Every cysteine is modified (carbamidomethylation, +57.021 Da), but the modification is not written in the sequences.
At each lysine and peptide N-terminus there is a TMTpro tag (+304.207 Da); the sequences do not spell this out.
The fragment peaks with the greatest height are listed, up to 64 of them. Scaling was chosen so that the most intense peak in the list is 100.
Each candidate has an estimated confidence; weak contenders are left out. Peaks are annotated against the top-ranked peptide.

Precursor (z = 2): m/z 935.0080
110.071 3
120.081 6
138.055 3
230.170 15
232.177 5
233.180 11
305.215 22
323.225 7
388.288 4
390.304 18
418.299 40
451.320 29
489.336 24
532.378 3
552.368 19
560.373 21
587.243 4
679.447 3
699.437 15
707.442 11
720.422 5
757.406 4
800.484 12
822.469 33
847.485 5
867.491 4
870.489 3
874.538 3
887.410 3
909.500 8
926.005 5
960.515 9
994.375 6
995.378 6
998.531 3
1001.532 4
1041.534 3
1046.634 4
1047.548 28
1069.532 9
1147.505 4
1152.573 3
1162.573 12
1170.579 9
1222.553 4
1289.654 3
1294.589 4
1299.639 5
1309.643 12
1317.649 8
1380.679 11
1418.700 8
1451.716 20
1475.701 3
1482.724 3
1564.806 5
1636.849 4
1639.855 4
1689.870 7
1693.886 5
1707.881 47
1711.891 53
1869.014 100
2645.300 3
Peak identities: F immonium (120.081), tag ion (305.215), a1 (390.304), b1 (418.299), y1 (451.320), b2 (489.336), a3 (532.378), y2 (552.368), b3 (560.373), a4 (679.447), y3 (699.437), b4 (707.442), y4 (800.484), b5 (822.469), b6 (909.500), precursor-H2O++ (926.005), y5 (960.515), a7 (1041.534), y6 (1047.548), b7 (1069.532), b8-H2O (1152.573), y7 (1162.573), b8 (1170.579), a9 (1289.654), b9-H2O (1299.639), y8 (1309.643), b9 (1317.649), y9 (1380.679), b10 (1418.700), y10 (1451.716), precursor (1869.014)
Peptide: IAAFDSCTFTK, 0.99
Calculated monoisotopic mass: 1867.9999 Da | Error: +0.8 ppm | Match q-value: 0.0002 | Measured neutral mass: 1868.001 Da

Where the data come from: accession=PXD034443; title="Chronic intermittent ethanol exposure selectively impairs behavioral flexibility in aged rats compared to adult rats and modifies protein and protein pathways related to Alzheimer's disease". Sample origin: Rattus norvegicus. Recorded for this sample: material: hippocampus; time: aged (70 weeks old at start); tmt mix: ethanol gavage and water gavage rats; fraction: 12. enzyme=trypsin. Tandem mass spectra were obtained on Q Exactive HF.